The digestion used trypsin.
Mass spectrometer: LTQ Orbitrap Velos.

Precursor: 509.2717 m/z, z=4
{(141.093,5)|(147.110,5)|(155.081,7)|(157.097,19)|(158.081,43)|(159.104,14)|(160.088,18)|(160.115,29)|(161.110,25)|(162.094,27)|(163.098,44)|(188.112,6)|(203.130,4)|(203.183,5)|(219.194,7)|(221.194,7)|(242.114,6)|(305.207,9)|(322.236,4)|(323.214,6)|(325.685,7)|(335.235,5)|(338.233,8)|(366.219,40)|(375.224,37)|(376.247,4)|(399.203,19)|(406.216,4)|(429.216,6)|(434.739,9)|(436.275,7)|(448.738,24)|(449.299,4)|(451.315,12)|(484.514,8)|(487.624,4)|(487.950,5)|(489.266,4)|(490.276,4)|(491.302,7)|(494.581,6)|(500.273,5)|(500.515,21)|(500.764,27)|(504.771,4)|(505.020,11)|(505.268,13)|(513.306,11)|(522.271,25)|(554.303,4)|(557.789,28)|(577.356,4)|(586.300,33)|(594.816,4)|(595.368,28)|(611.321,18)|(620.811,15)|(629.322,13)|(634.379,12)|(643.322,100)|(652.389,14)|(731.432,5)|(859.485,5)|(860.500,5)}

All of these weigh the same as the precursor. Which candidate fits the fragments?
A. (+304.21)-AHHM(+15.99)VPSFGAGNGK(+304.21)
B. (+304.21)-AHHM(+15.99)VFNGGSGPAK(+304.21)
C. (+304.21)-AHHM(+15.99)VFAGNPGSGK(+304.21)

C - (+304.21)-AHHM(+15.99)VFAGNPGSGK(+304.21).

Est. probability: 99%
Interpreted peaks: 643.322 b9++; 366.219 y5-H2O++; 375.224 y5++; 586.300 b8++; 595.368 y3+; 557.789 b7++; 522.271 b6++; 448.738 b5++; 399.203 b4++; 652.389 y4+; 505.268 p-NH3++++ 13C; 451.315 y1+; 634.379 y4-H2O+; 505.020 p-NH3++++; 513.306 b2+; 325.685 b3++; 155.081 int PG; 429.216 b9+++; 242.114 int PGS; 731.432 y5-H2O+; 504.771 p-H2O++++; 376.247 b1+; 577.356 y3-H2O+